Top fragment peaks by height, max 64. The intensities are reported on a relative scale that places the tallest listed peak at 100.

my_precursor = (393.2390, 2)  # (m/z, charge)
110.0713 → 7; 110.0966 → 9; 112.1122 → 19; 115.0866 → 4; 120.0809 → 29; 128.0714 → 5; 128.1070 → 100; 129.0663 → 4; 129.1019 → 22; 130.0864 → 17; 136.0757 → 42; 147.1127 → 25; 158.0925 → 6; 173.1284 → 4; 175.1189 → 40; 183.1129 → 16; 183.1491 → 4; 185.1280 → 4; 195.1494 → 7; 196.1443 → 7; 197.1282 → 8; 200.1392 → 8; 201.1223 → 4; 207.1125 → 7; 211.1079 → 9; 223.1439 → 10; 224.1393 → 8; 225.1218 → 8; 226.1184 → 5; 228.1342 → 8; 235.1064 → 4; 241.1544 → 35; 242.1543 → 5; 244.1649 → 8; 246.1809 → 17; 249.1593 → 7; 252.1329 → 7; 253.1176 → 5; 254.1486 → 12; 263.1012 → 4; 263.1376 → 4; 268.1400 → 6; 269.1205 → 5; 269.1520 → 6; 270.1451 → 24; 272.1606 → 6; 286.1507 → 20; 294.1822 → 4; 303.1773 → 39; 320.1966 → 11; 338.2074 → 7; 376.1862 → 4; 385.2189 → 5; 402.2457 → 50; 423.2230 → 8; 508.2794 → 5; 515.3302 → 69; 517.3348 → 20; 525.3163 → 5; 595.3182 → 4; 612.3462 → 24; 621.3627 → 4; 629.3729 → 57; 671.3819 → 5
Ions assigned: no assignments
Candidates: no reliable match

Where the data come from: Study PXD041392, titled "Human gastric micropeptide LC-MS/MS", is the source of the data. Source organism: Homo sapiens. Sample details: extract: 3-10 kDa ultrafiltration fraction. The sample was digested using trypsin. Setup: Orbitrap Fusion Lumos, HCD.